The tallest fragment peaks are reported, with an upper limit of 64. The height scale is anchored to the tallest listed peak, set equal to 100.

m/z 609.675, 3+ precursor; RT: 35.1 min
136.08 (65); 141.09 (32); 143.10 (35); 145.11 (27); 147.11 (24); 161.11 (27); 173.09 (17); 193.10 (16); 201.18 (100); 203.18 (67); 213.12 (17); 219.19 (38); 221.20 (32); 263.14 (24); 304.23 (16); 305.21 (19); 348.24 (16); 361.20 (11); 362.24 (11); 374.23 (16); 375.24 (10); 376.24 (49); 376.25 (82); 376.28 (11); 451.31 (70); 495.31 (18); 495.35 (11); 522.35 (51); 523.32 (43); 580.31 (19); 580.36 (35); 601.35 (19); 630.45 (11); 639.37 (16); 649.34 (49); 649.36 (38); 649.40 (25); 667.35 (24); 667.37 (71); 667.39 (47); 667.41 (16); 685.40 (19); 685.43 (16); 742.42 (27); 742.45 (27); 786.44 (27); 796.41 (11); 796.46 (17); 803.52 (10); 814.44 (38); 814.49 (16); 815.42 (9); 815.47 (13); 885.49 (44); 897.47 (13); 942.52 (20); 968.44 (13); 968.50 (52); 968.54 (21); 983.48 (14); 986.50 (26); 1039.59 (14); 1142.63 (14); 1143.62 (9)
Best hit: (+304.21)-AFGSFATVGYAK(+304.21)
Assignment confidence: 99%
Runners-up: n/a
PTMs: an iTRAQ 8-plex tag on the N-terminus and an iTRAQ 8-plex tag on K12; Formula: C72[13C]14H131N19[15N]2O22; Share of listed intensity explained: 46%; Backbone bonds with an ion: 11 of 11
Annotation:
immonium Y: 136.08
internal AT: 173.09
cleaved tag: 305.21
a1+: 348.24
b1+: 376.25
y1+: 451.31
a2+: 495.31
y2+: 522.35
b2+: 523.32
b3+: 580.36
a4+: 639.37
b4-H2O+: 649.36
b4+: 667.37
y3-H2O+: 667.41
y3+: 685.43
y4+: 742.45
a5+: 786.44
b5-H2O+: 796.41
b5+: 814.44
b6+: 885.49
b7-H2O+: 968.50
b7+: 986.50
b9+: 1142.63
y8-NH3+: 1143.62

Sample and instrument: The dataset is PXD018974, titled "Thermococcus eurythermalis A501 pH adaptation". This sample is of Thermococcus eurythermalis origin. The sample: strain: A501; material: cells; medium: Thermococcales rich medium; time: mid-exponential phase; mixed conditions: pH 4, pH 7 (control), pH 9; genome: CP008887-CP008888. The protease used was trypsin. Data acquired on TripleTOF 5600.